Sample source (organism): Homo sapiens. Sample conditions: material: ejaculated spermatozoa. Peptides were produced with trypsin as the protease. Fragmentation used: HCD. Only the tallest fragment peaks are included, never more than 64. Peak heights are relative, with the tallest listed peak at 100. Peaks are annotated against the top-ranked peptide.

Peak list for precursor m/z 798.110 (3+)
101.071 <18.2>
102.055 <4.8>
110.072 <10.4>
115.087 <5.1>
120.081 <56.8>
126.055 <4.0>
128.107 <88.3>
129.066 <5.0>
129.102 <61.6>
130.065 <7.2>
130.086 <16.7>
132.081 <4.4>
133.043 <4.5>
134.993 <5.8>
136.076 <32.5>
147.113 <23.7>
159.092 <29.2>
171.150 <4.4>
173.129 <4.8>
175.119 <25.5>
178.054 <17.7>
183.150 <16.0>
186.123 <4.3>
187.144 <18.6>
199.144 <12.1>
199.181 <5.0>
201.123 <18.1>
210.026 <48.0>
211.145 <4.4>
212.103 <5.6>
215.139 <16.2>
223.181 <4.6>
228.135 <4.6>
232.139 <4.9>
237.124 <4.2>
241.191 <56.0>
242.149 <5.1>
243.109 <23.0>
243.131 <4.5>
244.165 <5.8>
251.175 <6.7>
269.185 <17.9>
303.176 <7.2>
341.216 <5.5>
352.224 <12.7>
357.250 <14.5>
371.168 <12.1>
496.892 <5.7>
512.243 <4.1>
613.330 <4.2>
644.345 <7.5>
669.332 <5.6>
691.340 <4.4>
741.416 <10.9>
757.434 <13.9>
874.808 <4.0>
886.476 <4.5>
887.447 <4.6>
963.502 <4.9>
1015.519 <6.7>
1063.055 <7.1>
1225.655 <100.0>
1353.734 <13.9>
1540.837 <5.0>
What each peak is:
* 175.119 = y1 +R
* 303.176 = y2 +Q
* 644.345 = y5 +QNV
* 757.434 = y6 +L
* 886.476 = y7 +E
* 1015.519 = y8 +E
* 1225.655 = y10 +PI
* 613.330 = y10++
* 1353.734 = y11 +K
* 269.185 = b2 +(+42.01)-LI
* 251.175 = b2-H2O
* 352.224 = b3-H2O
* 128.107 = a1
* 241.191 = a2
* 183.150 = internal-PI-CO
* 187.144 = internal-IT-CO
* 211.145 = internal-PI
* 215.139 = internal-IT
* 228.135 = internal-IN
* 242.149 = internal-LQ
* 243.109 = internal-NQ
* 371.168 = internal-NQQ
* 101.071 = immonium Q
* 102.055 = immonium E
* 159.092 = immonium W
Call: (+42.01)-LITINQQWKPIEELQNVQR [0.90]
Mods: acetylation on the N-terminus; Chemical formula: C107H174N30O32; Monoisotopic mass: 2391.2910 Da; Cleavages seen: 9 of 18; From protein: Normal mucosa of esophagus-specific gene 1 protein (NMES1, Q9C002); Observed mass: 2391.308 Da; Order not fixed by the main ion series: L1-I2, T3-W8, P10-I11, Q15-V17